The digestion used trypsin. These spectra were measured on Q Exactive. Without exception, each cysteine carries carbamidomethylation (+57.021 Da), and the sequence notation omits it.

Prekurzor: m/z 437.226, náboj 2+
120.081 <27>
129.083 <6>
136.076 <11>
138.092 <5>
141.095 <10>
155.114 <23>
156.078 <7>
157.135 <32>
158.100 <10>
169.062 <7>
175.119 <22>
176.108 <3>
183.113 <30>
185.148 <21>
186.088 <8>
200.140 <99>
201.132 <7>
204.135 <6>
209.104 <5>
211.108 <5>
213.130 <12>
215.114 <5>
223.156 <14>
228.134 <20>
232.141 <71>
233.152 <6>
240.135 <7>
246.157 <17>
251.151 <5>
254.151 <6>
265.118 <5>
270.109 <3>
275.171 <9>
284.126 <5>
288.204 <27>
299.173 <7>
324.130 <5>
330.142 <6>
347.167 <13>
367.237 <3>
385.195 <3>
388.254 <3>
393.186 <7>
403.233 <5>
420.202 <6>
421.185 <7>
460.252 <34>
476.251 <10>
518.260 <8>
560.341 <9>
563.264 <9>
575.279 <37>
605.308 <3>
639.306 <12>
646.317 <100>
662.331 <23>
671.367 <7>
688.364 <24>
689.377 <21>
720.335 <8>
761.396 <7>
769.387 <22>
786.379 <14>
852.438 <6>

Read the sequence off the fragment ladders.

Precursor: m/z 437.226; charge: 2+; neutral mass: 872.437 Da.

y fragments, read from the C-terminus, starting with one water and one proton (19.018):
y1 175.119: +156.101 = R
y2 232.141: +57.022 = G
y3 347.167: +115.026 = D
y4 460.252: +113.085 = L/I
y5 575.279: +115.027 = D
y6 646.317: +71.038 = A
Final y -> MH+: 227.13 = a mass that would fit A + R, or L/I + N, or Q + V

Reading from the N-terminal end, the b series starts at a proton (1.007):
b2 228.134: +227.127 = a mass that would fit A + R, or L/I + N, or Q + V
b3 299.173: +71.039 = A

Sequence with mass gaps: (227.127 Da)ADLDGR. L stands for leucine or isoleucine, which have the same mass.

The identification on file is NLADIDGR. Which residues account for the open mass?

NL accounts for the 227.127 gap (calc. 227.127).
Total: 872.435 Da calculated, 872.437 Da from the precursor.

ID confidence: secure, 99%
Fragment assignments: 646.317 = y6 | 200.140 = a2 | 232.141 = y2 | 575.279 = y5 | 460.252 = y4 | 175.119 = y1 | 228.134 = b2 | 347.167 = y3 | 299.173 = b3 | 330.142 = y3-NH3 | 211.108 = b2-NH3 | 215.114 = y2-NH3